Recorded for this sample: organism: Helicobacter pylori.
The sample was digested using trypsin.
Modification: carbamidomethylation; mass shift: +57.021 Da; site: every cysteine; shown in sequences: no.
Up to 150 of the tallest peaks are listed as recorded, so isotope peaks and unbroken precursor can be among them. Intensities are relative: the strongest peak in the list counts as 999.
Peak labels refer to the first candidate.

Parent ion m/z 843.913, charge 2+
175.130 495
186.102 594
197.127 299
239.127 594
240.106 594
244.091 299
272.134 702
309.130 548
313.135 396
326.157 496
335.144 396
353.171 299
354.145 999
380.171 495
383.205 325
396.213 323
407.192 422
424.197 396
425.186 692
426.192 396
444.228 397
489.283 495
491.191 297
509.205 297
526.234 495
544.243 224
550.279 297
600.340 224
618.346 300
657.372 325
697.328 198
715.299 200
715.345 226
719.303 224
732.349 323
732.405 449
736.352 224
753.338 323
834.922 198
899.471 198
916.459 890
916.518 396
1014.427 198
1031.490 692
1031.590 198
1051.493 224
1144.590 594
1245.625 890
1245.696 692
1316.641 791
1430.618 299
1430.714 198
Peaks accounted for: 489.283 y(4), 732.349 y(6), 916.459 y(8), 1031.490 y(9), 1144.590 y(10), 1245.625 y(11), 1316.641 y(12), 1430.714 y(13), 272.134 y(2)-NH3, 715.345 y(6)-NH3, 899.471 y(8)-NH3, 240.106 b(3)-NH3, 354.145 b(4)-NH3, 424.197 b(5)-H2O, 425.186 b(5)-NH3, 526.234 b(6)-NH3, 753.338 b(8)-H2O, 1051.493 b(11)-H2O, 834.922 p-H2O(2+), 244.091 internal NE, 426.192 b(5)-NH3 M+1
Best match: QGANATLDALNESLNR
Reliability: 99%
Modified residues: none; Formula: C68H115N23O27; Monoisotopic mass: 1685.8333 Da; Intensity explained: 49%; Bond coverage: 8 of 15; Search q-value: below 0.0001; Species: Helicobacter pylori; Order not fixed by the main ion series: Q1-A3, A9-L10, N11-E12, S13-R16